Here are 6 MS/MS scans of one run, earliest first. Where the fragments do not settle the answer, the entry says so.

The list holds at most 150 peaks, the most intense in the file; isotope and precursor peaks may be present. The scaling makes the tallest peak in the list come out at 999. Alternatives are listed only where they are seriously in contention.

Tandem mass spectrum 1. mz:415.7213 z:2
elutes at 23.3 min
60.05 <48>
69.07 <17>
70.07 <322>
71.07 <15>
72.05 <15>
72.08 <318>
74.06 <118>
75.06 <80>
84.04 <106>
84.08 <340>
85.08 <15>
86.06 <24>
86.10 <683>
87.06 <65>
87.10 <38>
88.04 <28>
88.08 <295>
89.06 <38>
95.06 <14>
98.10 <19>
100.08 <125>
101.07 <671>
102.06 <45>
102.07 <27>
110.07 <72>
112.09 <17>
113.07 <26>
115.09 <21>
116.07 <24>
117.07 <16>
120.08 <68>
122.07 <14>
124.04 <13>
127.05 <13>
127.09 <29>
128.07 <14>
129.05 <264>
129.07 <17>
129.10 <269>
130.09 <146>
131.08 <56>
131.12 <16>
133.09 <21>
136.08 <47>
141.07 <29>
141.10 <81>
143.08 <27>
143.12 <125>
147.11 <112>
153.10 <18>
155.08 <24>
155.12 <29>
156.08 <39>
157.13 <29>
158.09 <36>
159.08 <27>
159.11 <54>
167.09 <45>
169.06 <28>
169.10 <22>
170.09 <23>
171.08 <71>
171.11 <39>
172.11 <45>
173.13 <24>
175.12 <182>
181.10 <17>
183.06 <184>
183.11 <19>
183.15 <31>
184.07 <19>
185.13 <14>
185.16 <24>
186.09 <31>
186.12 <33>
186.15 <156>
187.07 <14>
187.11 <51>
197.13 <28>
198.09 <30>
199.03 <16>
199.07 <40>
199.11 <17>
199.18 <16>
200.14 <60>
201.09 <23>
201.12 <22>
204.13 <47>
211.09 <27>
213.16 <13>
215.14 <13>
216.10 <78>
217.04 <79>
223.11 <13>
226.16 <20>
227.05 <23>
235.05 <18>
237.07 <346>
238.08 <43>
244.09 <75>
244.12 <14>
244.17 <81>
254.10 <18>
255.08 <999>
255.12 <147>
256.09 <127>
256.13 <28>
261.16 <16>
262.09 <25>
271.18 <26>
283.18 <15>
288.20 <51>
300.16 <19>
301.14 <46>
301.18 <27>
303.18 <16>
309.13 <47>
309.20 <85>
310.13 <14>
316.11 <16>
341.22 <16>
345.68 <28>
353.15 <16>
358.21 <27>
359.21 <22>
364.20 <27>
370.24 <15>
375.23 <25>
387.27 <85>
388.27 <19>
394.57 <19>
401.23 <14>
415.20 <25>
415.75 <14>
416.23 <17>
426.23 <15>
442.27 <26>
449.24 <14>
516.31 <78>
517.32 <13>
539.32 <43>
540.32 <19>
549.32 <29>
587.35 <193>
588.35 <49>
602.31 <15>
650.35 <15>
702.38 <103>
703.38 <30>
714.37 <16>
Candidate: [Carbamidomethyl]-ADAEVLR - 70%
Peak assignments: 72.08 immonium V, 84.04 immonium E-H2O, 86.10 immonium L/I, 87.10 immonium L/I 13C, 88.04 immonium D, 101.07 a1, 102.06 immonium E, 102.07 a1 13C, 112.09 immonium R-NH3, 129.07 b1, 158.09 y1-NH3, 175.12 y1, 216.10 a2, 244.09 b2, 271.18 y2-NH3, 288.20 y2, 300.16 internal-AEV, 316.11 internal-DAE, 370.24 y3-NH3, 387.27 y3, 388.27 y3 13C, 516.31 y4, 517.32 y4 13C, 587.35 y5, 588.35 y5 13C, 702.38 y6, 703.38 y6 13C

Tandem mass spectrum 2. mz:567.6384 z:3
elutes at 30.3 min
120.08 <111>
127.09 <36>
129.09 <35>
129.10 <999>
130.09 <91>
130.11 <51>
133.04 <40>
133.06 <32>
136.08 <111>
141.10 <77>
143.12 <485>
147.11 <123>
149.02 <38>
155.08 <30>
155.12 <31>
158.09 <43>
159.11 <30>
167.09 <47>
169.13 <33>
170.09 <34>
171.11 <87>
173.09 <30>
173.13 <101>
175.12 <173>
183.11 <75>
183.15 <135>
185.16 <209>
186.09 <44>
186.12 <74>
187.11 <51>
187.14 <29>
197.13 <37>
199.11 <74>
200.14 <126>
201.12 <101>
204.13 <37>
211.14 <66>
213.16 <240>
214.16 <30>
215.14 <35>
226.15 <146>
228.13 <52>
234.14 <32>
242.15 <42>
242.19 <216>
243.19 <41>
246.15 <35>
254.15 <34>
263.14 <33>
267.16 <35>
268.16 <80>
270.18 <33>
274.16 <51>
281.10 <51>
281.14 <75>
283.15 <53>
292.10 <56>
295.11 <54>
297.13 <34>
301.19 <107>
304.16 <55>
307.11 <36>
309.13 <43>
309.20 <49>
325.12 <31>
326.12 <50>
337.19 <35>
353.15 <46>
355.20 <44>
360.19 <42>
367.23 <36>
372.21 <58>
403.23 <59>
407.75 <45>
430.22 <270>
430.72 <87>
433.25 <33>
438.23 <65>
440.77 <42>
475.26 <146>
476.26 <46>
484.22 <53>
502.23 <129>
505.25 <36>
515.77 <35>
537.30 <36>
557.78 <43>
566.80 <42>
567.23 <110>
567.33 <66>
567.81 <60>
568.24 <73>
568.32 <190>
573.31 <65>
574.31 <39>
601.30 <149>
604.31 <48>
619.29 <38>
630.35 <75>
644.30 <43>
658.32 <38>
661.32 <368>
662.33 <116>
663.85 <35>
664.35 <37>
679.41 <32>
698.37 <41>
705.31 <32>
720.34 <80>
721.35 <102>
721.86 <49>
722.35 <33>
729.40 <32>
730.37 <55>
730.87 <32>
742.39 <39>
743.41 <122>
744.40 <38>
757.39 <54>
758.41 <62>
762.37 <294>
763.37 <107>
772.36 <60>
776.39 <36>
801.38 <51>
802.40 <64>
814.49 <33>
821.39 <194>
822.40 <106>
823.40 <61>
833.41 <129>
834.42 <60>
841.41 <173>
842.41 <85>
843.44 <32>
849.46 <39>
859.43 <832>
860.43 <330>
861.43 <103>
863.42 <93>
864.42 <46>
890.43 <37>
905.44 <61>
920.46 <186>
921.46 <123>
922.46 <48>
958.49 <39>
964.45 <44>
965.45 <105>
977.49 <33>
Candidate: IKPLGSM[Oxidation]VPTGETQAR - 90%; IKP[Oxidation]LGSMVPTGETQAR - 10%
The site of the modification is ambiguous.
Mods: oxidation on M7 | Formula: C72H125N21O24S | Monoisotopic mass: 1699.8927 Da | Precursor error: +0.4 ppm | Bond coverage: 10 of 15
Peak assignments for the leading candidate: 158.09 y1-NH3, 175.12 y1, 242.19 b2, 243.19 b2 13C, 246.15 y2, 268.16 internal-PLG, 292.10 internal-GSM[Oxidation], 355.20 internal-PLGS, 372.21 b7^2+, 430.22 y8^2+, 430.72 y8^2+ 13C, 475.26 y4, 502.23 internal-PLGSM[Oxidation], 601.30 internal-PLGSM[Oxidation]V, 604.31 y5, 644.30 y6-NH3, 661.32 y6, 662.33 y6 13C, 664.35 b13^2+, 679.41 b7-CH4SO, 698.37 y14-CH4SO^2+, 721.35 y14-H2O^2+, 721.86 y14-H2O^2+ 13C, 730.37 y14^2+, 730.87 y14^2+ 13C, 743.41 b7, 762.37 y7, 763.37 y7 13C, 841.41 y8-H2O, 842.41 y8-NH3, 859.43 y8, 860.43 y8 13C, 861.43 y8 13C2, 958.49 y9

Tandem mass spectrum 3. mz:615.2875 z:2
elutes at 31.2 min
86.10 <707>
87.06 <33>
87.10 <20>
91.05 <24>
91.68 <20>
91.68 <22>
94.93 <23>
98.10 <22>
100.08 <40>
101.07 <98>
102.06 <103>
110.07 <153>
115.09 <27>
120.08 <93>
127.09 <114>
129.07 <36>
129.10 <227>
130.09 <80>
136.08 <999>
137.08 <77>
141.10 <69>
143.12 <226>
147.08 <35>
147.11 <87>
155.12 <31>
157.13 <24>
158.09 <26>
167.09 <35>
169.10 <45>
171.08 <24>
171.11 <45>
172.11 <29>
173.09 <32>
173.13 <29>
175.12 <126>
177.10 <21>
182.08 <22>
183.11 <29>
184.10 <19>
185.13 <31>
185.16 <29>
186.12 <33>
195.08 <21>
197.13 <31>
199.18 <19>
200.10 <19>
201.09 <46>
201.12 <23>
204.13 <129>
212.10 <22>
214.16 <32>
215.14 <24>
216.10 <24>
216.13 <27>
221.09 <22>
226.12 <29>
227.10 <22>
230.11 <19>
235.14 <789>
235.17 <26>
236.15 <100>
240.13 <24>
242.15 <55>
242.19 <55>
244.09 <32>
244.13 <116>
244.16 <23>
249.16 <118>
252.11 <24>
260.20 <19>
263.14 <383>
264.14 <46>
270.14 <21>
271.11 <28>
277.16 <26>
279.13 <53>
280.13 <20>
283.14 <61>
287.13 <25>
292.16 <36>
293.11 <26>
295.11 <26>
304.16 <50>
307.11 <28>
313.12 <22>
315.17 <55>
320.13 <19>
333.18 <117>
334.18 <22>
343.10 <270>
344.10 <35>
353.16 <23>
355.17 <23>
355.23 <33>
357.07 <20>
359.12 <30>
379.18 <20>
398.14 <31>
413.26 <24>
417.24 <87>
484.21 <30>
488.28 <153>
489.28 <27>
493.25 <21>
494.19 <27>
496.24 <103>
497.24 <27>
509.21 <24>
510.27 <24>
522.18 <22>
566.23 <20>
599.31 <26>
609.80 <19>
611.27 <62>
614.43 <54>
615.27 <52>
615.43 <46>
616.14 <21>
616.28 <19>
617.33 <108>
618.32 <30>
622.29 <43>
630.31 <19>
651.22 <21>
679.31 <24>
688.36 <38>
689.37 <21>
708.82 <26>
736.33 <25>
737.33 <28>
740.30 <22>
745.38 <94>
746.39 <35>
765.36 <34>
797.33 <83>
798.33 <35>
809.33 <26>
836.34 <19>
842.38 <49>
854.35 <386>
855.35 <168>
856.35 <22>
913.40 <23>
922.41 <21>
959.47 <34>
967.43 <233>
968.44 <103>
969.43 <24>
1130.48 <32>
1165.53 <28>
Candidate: VYIGGEDYE[Carbamidomethyl]K - 75%
Peak assignments: 86.10 immonium L/I, 87.10 immonium L/I 13C, 102.06 immonium E, 129.10 y1-H2O, 130.09 y1-NH3, 136.08 immonium Y, 137.08 immonium Y 13C, 143.12 internal-IG-CO, 147.11 y1, 171.11 internal-IG, 235.14 a2, 236.15 a2 13C, 244.09 internal-GGE, 249.16 internal-YI-CO, 263.14 b2, 264.14 b2 13C, 277.16 internal-YI, 315.17 y2-H2O, 333.18 y2, 334.18 internal-YIG, 359.12 internal-GGED, 484.21 y8^2+, 496.24 y3, 497.24 y3 13C, 611.27 y4, 740.30 y5, 797.33 y6, 836.34 y7-H2O, 854.35 y7, 855.35 y7 13C, 856.35 y7 13C2, 967.43 y8, 968.44 y8 13C

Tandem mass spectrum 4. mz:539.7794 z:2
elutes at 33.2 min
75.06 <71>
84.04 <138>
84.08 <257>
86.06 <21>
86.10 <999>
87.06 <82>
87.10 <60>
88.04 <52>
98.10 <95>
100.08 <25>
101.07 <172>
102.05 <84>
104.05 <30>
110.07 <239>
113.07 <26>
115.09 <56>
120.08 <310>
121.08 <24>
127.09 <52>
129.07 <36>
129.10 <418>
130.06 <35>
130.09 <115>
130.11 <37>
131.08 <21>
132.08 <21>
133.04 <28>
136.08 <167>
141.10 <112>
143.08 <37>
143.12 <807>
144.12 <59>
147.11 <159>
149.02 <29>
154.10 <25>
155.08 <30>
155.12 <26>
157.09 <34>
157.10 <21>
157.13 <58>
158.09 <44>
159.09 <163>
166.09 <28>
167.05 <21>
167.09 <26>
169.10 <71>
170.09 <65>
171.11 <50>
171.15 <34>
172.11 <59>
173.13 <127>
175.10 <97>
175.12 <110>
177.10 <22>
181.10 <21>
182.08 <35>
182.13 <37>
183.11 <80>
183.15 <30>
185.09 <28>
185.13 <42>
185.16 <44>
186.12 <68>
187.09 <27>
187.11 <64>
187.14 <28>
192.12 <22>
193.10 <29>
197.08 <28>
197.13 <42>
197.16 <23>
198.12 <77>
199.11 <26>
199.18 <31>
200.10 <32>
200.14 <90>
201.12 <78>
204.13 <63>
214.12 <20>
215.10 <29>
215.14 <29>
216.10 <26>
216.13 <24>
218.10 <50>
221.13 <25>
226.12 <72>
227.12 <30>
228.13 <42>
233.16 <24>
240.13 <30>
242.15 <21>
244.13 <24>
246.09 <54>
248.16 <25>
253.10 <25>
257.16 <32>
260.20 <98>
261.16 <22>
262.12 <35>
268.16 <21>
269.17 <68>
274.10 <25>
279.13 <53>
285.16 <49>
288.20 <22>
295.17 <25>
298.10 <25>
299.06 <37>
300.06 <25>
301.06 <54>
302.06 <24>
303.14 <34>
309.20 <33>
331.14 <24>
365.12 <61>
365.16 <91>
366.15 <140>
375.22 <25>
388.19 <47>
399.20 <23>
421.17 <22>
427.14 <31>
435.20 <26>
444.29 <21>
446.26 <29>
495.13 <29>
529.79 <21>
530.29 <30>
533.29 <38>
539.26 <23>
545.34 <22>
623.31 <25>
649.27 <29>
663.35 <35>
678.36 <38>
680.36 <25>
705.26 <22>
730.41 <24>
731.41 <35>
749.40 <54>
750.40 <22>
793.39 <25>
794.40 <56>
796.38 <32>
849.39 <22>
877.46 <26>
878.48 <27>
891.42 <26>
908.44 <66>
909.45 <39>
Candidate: [Carbamidomethyl]-INNFSADIK - 75%
Peak assignments: 84.08 immonium K-NH3, 86.10 immonium L/I, 87.06 immonium N, 87.10 immonium L/I 13C, 88.04 immonium D, 120.08 immonium F, 121.08 immonium F 13C, 129.10 y1-H2O, 130.09 y1-NH3, 130.11 y1-H2O 13C, 143.12 a1, 144.12 a1 13C, 147.11 y1, 171.11 b1, 257.16 a2, 260.20 y2, 274.10 internal-SAD, 285.16 b2, 375.22 y3, 399.20 b3, 421.17 internal-FSAD, 446.26 y4, 533.29 y5, 680.36 y6, 794.40 y7, 891.42 y8-NH3, 908.44 y8, 909.45 y8 13C

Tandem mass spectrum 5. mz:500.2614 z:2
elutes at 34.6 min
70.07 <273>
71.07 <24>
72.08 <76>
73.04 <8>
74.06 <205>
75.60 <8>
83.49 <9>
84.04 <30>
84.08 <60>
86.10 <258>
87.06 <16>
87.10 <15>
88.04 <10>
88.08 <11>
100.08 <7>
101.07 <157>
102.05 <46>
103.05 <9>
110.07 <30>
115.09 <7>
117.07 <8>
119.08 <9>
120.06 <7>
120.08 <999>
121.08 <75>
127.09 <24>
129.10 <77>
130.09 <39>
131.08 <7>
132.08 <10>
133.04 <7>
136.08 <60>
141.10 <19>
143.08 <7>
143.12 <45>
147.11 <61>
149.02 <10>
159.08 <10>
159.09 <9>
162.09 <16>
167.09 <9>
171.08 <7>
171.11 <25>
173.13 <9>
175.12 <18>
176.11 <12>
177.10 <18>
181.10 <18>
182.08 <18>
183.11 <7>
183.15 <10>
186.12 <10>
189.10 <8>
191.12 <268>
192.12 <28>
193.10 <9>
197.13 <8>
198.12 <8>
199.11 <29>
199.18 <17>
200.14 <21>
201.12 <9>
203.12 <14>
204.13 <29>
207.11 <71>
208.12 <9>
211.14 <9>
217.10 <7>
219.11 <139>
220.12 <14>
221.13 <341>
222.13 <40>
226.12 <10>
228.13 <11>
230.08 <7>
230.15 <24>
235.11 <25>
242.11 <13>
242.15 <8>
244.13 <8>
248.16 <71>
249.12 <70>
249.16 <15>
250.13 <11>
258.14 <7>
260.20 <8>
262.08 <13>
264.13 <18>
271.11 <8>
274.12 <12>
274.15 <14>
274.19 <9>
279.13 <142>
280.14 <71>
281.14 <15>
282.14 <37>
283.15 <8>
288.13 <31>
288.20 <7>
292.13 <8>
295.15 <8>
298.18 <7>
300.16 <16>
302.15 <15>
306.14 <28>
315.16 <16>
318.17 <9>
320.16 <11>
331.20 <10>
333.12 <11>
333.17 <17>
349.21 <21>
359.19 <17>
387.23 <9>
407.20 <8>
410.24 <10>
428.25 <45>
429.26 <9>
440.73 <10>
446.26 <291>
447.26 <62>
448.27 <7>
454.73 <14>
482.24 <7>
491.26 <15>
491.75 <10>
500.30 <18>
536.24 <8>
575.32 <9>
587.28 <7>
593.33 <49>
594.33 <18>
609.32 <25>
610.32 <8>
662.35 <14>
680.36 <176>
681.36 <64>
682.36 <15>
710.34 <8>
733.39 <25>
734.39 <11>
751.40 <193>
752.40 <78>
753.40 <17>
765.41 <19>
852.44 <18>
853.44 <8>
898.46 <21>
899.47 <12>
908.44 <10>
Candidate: FSGVYLE[Carbamidomethyl]K - 75%
Peak assignments: 72.08 immonium V, 84.08 immonium K-NH3, 86.10 immonium L/I, 87.10 immonium L/I 13C, 120.08 immonium F, 121.08 immonium F 13C, 129.10 y1-H2O, 130.09 y1-NH3, 136.08 immonium Y, 147.11 y1, 207.11 a2, 208.12 a2 13C, 217.10 b2-H2O, 226.12 internal-SGV-H2O, 235.11 b2, 244.13 internal-SGV, 264.13 a3, 274.12 b3-H2O, 282.14 internal-LE[Carbamidomethyl]-H2O, 283.15 internal-LE[Carbamidomethyl]-H2O 13C, 292.13 b3, 300.16 internal-LE[Carbamidomethyl], 315.16 y2-H2O, 320.16 internal-GVY, 333.17 y2, 428.25 y3-H2O, 446.26 y3, 447.26 y3 13C, 448.27 y3 13C2, 491.26 parent-H2O^2+, 491.75 parent-H2O^2+ 13C, 536.24 b5-H2O, 609.32 y4, 610.32 y4 13C, 765.41 y6, 852.44 y7

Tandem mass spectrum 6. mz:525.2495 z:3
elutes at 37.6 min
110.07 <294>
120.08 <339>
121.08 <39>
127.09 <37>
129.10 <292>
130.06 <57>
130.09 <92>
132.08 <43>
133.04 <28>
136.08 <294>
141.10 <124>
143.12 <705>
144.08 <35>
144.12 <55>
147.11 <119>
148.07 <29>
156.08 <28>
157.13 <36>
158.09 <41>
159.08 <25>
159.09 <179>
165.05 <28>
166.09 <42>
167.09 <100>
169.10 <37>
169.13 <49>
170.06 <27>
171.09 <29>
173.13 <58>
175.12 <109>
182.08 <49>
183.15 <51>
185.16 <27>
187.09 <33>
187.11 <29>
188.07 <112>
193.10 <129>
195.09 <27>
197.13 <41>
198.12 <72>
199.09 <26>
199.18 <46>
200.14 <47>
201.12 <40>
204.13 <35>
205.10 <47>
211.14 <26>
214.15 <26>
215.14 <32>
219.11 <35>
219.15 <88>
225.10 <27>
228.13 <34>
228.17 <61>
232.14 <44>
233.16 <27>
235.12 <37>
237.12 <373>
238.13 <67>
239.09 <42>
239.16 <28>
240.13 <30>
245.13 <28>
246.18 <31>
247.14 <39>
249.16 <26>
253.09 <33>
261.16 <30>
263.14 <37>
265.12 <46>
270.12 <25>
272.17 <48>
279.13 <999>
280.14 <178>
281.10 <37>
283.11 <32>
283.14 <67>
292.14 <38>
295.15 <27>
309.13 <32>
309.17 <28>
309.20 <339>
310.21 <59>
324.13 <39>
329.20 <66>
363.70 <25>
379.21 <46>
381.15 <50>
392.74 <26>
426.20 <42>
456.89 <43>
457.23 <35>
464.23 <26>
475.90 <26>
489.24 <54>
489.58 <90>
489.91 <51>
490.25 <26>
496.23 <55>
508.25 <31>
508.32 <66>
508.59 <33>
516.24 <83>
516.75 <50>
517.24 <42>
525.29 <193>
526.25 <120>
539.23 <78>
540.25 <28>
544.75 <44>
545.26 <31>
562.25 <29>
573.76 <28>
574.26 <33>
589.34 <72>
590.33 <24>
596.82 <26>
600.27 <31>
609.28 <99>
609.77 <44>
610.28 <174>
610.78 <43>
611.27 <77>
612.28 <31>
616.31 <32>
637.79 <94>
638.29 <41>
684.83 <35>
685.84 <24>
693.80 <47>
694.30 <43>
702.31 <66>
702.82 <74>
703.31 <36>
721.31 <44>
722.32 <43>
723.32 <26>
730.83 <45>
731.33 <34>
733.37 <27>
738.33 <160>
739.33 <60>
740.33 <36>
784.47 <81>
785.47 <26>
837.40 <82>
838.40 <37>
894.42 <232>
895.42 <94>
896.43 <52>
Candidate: [Carbamidomethyl]-LWADHGVQAC[Carbamidomethyl]FGR - 65%
Peak assignments: 110.07 immonium H, 120.08 immonium F, 121.08 immonium F 13C, 133.04 immonium C(cam), 143.12 a1, 144.12 a1 13C, 158.09 y1-NH3, 159.09 immonium W, 175.12 y1, 232.14 y2, 270.12 y4^2+, 324.13 internal-ADH, 329.20 a2, 379.21 y3, 381.15 internal-ADHG, 516.24 y9^2+, 516.75 y9^2+ 13C, 539.23 y4, 573.76 y10^2+, 574.26 y10^2+ 13C, 600.27 y11-H2O^2+, 609.28 y11^2+, 609.77 y11^2+ 13C, 610.28 y5, 611.27 y5 13C, 612.28 y5 13C2, 693.80 y12-NH3^2+, 694.30 y12-NH3^2+ 13C, 702.31 y12^2+, 702.82 y12^2+ 13C, 721.31 y6-NH3, 738.33 y6, 739.33 y6 13C, 740.33 y6 13C2, 837.40 y7, 838.40 y7 13C, 894.42 y8, 895.42 y8 13C, 896.43 y8 13C2

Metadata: Conditions of this sample: material: lung. Peptides were produced with trypsin as the protease. The fragments were produced by HCD.